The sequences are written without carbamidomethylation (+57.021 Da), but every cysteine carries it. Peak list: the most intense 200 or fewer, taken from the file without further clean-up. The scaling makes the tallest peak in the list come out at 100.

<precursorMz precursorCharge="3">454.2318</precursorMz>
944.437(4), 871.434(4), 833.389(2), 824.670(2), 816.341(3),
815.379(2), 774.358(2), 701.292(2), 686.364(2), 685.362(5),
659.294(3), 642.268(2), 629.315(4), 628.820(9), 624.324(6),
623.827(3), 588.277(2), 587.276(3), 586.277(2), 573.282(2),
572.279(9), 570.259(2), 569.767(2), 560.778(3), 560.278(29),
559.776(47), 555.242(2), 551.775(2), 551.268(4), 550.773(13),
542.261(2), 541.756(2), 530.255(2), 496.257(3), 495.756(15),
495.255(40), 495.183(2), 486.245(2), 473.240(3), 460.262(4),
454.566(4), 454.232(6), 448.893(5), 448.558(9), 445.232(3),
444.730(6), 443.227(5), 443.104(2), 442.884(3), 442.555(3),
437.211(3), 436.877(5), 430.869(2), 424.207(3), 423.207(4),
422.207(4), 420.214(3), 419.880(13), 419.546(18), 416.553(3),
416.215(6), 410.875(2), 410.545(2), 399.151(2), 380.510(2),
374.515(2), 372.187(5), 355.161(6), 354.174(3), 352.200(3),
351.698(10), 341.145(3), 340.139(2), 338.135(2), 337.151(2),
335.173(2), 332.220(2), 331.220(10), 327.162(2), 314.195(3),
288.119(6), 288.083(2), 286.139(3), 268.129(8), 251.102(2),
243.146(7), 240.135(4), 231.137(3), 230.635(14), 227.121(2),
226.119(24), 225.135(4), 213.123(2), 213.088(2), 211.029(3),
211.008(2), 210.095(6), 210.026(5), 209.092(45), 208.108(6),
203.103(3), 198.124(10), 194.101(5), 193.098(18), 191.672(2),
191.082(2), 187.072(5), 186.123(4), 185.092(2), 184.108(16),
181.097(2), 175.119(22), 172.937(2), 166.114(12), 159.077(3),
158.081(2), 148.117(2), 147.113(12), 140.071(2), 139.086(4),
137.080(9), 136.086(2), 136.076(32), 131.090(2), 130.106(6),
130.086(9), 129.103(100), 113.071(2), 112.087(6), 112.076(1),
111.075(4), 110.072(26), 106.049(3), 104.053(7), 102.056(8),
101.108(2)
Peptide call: NKETGELEERR
Chance of being right: 0.99
Theoretical neutral mass: 1359.6743 Da; Mass error: -0.5 ppm; Explained intensity: 42%; Cleavages seen: 9 of 10; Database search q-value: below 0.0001; Organism: Leishmania tarentolae; Precursor neutral mass: 1359.674 Da; Order taken from the database: L7-E8
Assigned peaks:
- immonium K, 101.108
- immonium E, 102.056
- immonium R-NH3, 112.087
- b2-H2O++, 113.071
- y2++, 166.114
- y1, 175.119
- b2-H2O, 225.135
- b2-NH3, 226.119
- b2-NH3 iso1, 227.121
- y3++, 230.635
- y3++ iso1, 231.137
- b2, 243.146
- int(ETG), 288.119
- y2-NH3, 314.195
- y2, 331.220
- y2 iso1, 332.220
- y5++, 351.698
- y5++ iso1, 352.200
- b3-H2O, 354.174
- b3-NH3, 355.161
- b3, 372.187
- y6++, 416.215
- y7++, 444.730
- y7++ iso1, 445.232
- precursor-NH3+++, 448.558
- precursor-NH3+++ iso1, 448.893
- precursor+++, 454.232
- precursor+++ iso1, 454.566
- y3, 460.262
- b4, 473.240
- y8-H2O++, 486.245
- y8++, 495.255
- y8++ iso1, 495.756
- y8++ iso2, 496.257
- b5, 530.255
- y9-H2O++, 550.773
- y9++, 559.776
- y9++ iso1, 560.278
- y9++ iso2, 560.778
- y4-NH3, 572.279
- y4-NH3 iso1, 573.282
- y10++, 623.827
- b6-NH3, 642.268
- b6, 659.294
- y5-NH3, 685.362
- y5-NH3 iso1, 686.364
- y7-NH3, 871.434

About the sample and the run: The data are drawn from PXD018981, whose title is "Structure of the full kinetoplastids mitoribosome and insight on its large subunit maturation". Species in the dataset: Leishmania tarentolae and Trypanosoma cruzi cruzi. The protein sample was treated with trypsin for digestion. Run on Q Exactive.